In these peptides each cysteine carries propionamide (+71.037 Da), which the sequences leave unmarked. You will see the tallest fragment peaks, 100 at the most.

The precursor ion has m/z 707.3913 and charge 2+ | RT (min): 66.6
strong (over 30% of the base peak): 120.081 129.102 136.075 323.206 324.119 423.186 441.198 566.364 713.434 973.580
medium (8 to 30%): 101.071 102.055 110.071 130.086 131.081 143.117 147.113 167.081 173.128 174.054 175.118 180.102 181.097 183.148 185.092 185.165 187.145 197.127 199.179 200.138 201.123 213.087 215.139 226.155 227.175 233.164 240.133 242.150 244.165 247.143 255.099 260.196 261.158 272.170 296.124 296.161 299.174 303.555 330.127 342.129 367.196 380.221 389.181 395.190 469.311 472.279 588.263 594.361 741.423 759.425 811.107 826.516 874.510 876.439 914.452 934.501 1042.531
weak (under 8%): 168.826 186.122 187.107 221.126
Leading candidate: [+27.9949]-EPSVFIFPPKPK
Reliability: fairly high
Close rivals: none
Monoisotopic mass: 1412.7704 Da; Precursor error: -1.7 ppm; Matched intensity: 57%; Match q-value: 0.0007
Peaks accounted for: {"102.055": "immonium E", "120.081": "immonium F", "129.102": "y1-H2O", "130.086": "y1-NH3", "147.113": "y1", "167.081": "internal PS-H2O", "185.092": "internal PS", "187.107": "internal SV", "226.155": "y2-H2O", "233.164": "internal FI-CO", "244.165": "y2", "247.143": "internal VF", "255.099": "b2", "261.158": "internal FI", "323.206": "internal PPK", "324.119": "b3-H2O", "342.129": "b3", "423.186": "b4-H2O", "441.198": "b4", "469.311": "y4", "566.364": "y5", "588.263": "b5", "713.434": "y6", "826.516": "y7", "973.580": "y8", "1042.531": "b9"}

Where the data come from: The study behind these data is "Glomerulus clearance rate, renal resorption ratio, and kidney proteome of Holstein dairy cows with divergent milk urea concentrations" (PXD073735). The sample derives from Bos taurus. Enzyme used for proteolysis: trypsin. The measurements were made on Q Exactive HF.